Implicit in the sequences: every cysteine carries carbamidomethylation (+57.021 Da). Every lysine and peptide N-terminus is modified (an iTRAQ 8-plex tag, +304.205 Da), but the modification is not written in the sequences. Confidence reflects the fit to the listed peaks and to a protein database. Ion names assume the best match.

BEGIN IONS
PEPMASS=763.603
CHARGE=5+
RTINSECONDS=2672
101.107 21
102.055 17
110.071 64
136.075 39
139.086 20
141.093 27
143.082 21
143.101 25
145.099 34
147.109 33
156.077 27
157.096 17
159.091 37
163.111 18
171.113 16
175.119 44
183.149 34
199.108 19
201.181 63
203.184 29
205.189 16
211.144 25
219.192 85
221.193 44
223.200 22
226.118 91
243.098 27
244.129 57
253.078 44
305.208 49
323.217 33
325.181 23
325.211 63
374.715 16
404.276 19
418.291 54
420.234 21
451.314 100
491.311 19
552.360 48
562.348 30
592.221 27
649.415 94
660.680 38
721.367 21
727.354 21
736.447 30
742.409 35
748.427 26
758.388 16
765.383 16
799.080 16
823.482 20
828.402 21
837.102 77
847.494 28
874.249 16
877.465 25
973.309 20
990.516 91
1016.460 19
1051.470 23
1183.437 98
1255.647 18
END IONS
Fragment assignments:
451.314 y1
552.360 y2
649.415 y3
325.211 y3++
736.447 y4
823.482 y5
491.311 b2
748.427 b4
847.494 b5
102.055 immonium E
110.071 immonium H
159.091 immonium W
Interpretation: SVWAVIETHSDFKGNNNPPTSTSSPTK
Probability correct: 0.90
Mods: only the fixed ones | Molecular formula: C147[13C]21H265N44[15N]3O53 | Theoretical neutral mass: 3813.0101 Da | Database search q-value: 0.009 | Protein: VWFA domain-containing protein (C7M84_015310, A0A423SR26) | Location: 270-296 | Observed mass: 3812.979 Da | Order not fixed by the main ion series: S1-V2, W3-A4, I6-T22

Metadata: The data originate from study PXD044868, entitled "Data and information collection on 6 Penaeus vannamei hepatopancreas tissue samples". Origin (species): Penaeus vannamei. Sample conditions: material: hepatopancreas; treatment: white spot syndrome virus infection; time: 12 h post infection. Protease used: trypsin. These spectra were measured on Q Exactive HF.